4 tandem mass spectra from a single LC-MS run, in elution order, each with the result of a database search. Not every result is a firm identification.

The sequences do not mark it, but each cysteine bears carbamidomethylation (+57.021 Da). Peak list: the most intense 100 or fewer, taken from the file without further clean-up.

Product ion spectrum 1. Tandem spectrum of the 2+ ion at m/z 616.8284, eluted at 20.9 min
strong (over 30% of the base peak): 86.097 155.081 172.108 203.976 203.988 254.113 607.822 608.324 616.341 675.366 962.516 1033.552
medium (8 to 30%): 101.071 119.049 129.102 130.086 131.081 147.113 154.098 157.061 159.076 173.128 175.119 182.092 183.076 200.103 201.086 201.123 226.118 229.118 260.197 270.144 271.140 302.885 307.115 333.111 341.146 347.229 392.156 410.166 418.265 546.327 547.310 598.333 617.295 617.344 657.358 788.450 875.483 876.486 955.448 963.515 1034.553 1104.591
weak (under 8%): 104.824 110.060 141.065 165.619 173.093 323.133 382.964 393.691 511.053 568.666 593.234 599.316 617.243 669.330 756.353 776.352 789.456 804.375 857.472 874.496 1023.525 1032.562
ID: QAASSLQ[Deamidated]QASLK
Est. probability: 65%
Other candidates: QAASSLQQ[Deamidated]ASLK, 35%
Fragment annotation under the best match:
mz,ion
147.113,y1+
260.197,y2+
347.229,y3+
418.265,y4+
546.327,y5+
675.366,y6+
788.450,y7+
875.483,y8+
962.516,y9+
1033.552,y10+
1104.591,y11+
200.103,b2+
271.140,b3+
129.102,y1-H2O+
130.086,y1-NH3+
657.358,y6-H2O+
857.472,y8-H2O+
182.092,b2-H2O+
183.076,b2-NH3+
254.113,b3-NH3+
341.146,b4-NH3+
955.448,b10-H2O+
101.071,a1+
172.108,a2+
607.822,p-H2O++
131.081,int(AS-CO)
141.065,int(AS-H2O)
159.076,int(AS)
173.128,int(SL-CO)
201.123,int(SL)
86.097,Imm-L/I
608.324,p-H2O++ iso1
789.456,y7+ iso1
876.486,y8+ iso1
963.515,y9+ iso1
1034.553,y10+ iso1

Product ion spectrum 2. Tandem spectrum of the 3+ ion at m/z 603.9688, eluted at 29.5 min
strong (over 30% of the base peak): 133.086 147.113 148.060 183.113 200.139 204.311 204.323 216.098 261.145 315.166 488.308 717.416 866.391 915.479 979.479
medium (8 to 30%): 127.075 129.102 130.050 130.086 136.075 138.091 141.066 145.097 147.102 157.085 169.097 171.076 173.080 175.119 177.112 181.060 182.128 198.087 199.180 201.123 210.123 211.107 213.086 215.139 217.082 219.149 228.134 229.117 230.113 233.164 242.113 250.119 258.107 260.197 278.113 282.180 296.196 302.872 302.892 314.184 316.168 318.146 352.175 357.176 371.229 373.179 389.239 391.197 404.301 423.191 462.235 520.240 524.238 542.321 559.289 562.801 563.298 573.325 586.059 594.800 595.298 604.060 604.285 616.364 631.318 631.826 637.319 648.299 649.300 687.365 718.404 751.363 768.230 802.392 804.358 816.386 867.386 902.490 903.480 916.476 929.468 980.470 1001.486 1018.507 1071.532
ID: SQVFSTAADGQ[Deamidated]TQVEIK
Est. probability: 90%
Other candidates: -
Backbone bonds with an ion: 12 of 16; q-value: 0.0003
Fragment annotation:
mz,ion
147.113,y1+
260.197,y2+
389.239,y3+
488.308,y4+
616.364,y5+
717.416,y6+
903.480,y8+
1018.507,y9+
631.318,y12++
216.098,b2+
315.166,b3+
462.235,b4+
129.102,y1-H2O+
130.086,y1-NH3+
371.229,y3-H2O+
1001.486,y9-NH3+
1071.532,y10-H2O+
198.087,b2-H2O+
258.107,int(AAD)
357.176,int(QVE)
316.168,b3+ iso1
631.826,y12++ iso1

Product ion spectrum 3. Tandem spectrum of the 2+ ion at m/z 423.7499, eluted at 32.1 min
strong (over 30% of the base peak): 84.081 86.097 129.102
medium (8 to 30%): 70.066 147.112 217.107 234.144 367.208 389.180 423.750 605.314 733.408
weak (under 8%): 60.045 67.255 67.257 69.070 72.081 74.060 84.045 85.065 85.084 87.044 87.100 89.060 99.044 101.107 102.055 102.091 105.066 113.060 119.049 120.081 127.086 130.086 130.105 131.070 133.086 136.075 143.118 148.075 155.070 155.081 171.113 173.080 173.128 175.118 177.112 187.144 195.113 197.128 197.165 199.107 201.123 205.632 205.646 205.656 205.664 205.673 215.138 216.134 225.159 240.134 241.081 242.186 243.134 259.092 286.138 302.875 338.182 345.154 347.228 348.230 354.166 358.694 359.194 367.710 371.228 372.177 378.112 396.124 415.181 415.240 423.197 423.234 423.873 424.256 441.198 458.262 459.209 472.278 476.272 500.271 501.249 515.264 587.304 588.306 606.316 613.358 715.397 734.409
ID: LKEEISK
Est. probability: 90%
Other candidates: -
Backbone bonds with an ion: 6 of 6
Fragment annotation:
mz,ion
147.112,y1+
234.144,y2+
347.228,y3+
476.272,y4+
605.314,y5+
733.408,y6+
367.208,y6++
242.186,b2+
371.228,b3+
500.271,b4+
613.358,b5+
129.102,y1-H2O+
130.086,y1-NH3+
216.134,y2-H2O+
458.262,y4-H2O+
587.304,y5-H2O+
715.397,y6-H2O+
358.694,y6-NH3++
225.159,b2-NH3+
472.278,a4+
415.240,p-NH3++
423.750,p++
354.166,int(EEI-H2O)
372.177,int(EEI)
459.209,int(EEIS)
60.045,Imm-S
84.045,Imm-E-H2O
84.081,Imm-K-NH3
86.097,Imm-L/I
101.107,Imm-K
102.055,Imm-E
85.084,Imm-K-NH3 iso1
87.100,Imm-L/I iso1
130.105,y1-H2O+ iso1
348.230,y3+ iso1
359.194,y6-NH3++ iso1
367.710,y6++ iso1
424.256,p++ iso1
588.306,y5-H2O+ iso1
606.316,y5+ iso1
734.409,y6+ iso1

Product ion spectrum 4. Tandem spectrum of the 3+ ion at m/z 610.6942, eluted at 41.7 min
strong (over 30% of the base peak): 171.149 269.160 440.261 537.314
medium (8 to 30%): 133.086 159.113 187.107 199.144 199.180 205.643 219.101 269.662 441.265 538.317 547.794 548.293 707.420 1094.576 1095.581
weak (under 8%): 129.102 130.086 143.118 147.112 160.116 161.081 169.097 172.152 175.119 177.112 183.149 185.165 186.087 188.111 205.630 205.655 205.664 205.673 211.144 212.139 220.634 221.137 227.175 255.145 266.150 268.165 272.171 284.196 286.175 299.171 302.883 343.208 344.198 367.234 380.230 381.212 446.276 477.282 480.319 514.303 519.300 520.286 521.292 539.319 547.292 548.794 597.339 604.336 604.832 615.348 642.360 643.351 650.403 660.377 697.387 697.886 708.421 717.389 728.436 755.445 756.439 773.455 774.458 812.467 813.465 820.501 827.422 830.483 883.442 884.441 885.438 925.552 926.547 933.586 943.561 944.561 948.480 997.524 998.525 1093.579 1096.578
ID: no reliable match

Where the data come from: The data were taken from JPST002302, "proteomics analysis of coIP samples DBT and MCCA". Derived from Mus musculus. Recorded for this sample: treatment: IgG control pull-down. Protein cleavage by trypsin. Instrument: Q Exactive, HCD.